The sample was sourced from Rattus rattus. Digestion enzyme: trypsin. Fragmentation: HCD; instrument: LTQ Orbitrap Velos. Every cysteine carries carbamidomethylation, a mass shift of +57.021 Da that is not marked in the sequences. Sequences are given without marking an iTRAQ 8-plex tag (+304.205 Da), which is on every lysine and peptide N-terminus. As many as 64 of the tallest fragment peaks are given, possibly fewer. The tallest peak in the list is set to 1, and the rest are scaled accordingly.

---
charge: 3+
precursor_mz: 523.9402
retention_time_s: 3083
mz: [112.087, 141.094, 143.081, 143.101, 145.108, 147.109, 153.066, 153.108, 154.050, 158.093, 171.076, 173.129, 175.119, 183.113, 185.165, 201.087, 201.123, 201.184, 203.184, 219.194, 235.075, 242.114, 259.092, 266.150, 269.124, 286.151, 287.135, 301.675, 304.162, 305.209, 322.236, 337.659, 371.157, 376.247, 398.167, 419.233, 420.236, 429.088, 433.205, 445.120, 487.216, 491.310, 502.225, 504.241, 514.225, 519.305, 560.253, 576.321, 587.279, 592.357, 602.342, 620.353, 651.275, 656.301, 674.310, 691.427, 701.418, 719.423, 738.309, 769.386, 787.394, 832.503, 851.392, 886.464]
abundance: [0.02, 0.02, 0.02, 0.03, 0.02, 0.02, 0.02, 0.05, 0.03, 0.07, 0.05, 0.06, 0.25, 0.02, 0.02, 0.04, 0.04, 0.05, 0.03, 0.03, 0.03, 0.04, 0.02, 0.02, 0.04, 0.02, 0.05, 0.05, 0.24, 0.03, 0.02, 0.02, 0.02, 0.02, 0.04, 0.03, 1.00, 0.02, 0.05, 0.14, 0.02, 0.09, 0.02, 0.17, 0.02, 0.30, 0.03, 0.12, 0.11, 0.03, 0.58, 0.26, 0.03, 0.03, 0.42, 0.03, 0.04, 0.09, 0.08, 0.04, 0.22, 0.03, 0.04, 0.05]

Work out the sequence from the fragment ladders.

A neutral mass of 1568.799 Da follows from the precursor at m/z 523.9402 with charge 3+.

y ions: C-terminus first, starting mass water plus a proton (19.018):
y1 175.119: +156.101 = R
y2 304.162: +129.043 = E
y3 433.205: +129.043 = E
y4 504.241: +71.036 = A
y5 651.275: +147.034 = M(+15.99)
y6 738.309: +87.034 = S
y7 851.392: +113.083 = L/I
Delta mass, final y ion to intact peptide (MH+): 718.41 = a gap, left open

b ladder (N-terminus first), start = proton (1.007):
b1 420.236: +419.229 = D with the terminal +304.21
b2 519.305: +99.069 = V
b3 620.353: +101.048 = T
b4 719.423: +99.070 = V
b5 832.503: +113.080 = L/I

The sequence assigned to this spectrum is DVTVLSM[Oxidation]AEER, and its computed mass is 1568.802 Da. Telling L from I takes more than these masses.

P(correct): 99%
Identified fragments: R-NH3 immonium at 112.087, y1-NH3 at 158.093, int(VT-CO) at 173.129, y1 at 175.119, int(VT-H2O) at 183.113, int(AE) at 201.087, int(VT) at 201.123, int(SM[Oxidation]) at 235.075, int(EE) at 259.092, y2-H2O at 286.151, y2-NH3 at 287.135, y2 at 304.162, tag ion at 305.209, b1 at 420.236, y3 at 433.205, y4-NH3 at 487.216, a2 at 491.310, y4 at 504.241, b2 at 519.305, y5-CH4SO at 587.279, a3 at 592.357, b3-H2O at 602.342, b3 at 620.353, y5 at 651.275, y6-CH4SO at 674.310, a4 at 691.427, b4-H2O at 701.418, b4 at 719.423, y6 at 738.309, y7-CH4SO at 787.394, b5 at 832.503, y7 at 851.392, y8-CH4SO at 886.464